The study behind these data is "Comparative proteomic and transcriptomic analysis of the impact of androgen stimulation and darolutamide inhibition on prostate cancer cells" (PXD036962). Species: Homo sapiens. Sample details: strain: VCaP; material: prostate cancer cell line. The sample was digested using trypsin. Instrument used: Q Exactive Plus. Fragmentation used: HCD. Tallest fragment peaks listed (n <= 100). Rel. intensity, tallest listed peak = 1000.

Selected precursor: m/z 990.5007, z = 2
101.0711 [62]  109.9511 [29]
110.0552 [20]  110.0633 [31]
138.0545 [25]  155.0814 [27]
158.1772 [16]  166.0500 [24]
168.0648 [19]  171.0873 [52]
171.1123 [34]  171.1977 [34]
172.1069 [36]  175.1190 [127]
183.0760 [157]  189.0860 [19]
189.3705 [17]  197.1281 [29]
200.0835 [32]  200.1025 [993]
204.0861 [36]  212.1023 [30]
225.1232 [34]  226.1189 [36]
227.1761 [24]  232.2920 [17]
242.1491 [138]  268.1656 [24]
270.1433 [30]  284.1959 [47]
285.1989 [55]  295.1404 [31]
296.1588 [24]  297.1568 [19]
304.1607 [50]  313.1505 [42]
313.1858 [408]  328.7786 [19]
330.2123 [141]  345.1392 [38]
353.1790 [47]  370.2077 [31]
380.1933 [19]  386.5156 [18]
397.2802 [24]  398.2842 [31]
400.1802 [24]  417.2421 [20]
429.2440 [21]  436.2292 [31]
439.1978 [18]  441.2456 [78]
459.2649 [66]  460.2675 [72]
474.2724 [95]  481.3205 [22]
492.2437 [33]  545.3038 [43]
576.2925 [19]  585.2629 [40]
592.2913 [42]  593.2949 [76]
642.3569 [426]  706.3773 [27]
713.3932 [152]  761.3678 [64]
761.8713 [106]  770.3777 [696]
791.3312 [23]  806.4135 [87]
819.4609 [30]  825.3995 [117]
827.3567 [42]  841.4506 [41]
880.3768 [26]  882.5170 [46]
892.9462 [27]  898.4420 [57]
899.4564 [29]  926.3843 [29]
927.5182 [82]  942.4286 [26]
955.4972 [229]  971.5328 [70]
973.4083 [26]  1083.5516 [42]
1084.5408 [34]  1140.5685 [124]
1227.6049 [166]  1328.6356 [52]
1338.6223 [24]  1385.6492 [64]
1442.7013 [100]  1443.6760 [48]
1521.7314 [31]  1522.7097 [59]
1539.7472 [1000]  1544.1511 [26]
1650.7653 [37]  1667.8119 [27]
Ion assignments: y1 = 175.1190, y2 = 304.1607, y3 = 417.2421, y4 = 474.2724, y5 = 545.3038, y6 = 642.3569, y7 = 713.3932, y8 = 841.4506, y10 = 955.4972, y11 = 1083.5516, y12 = 1140.5685, y13 = 1227.6049, y14 = 1328.6356, y16 = 1442.7013, y17 = 1539.7472, y17(2+) = 770.3777, y18 = 1667.8119, b2 = 200.1025, b3 = 313.1858, b4 = 441.2456, b15 = 1338.6223, y17-H2O = 1521.7314, y17-NH3 = 1522.7097, y17-H2O(2+) = 761.3678, y17-NH3(2+) = 761.8713, y18-NH3 = 1650.7653, y18-H2O(2+) = 825.3995, b2-NH3 = 183.0760, b3-NH3 = 296.1588, a2 = 172.1069, PG internal = 155.0814, GL internal = 171.1123, TS internal = 189.0860, PGG internal = 212.1023, QP internal = 226.1189, QL internal = 242.1491, QAP internal = 297.1568, PGGT internal = 313.1505, QLQ internal = 370.2077, PGGTS internal = 400.1802, Imm-Q = 101.0711
Plausible peptides:
  AQLQPGGTSGQGGQAPAGLER (prob. 0.99)
Modifications: none | Precursor error: +2.4 ppm | Bonds covered: 17 of 20 | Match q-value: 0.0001 | Source protein: G protein-regulated inducer of neurite outgrowth 2 (GPRIN2, O60269) | Protein positions: 154-174 | Measured neutral mass: 1978.987 Da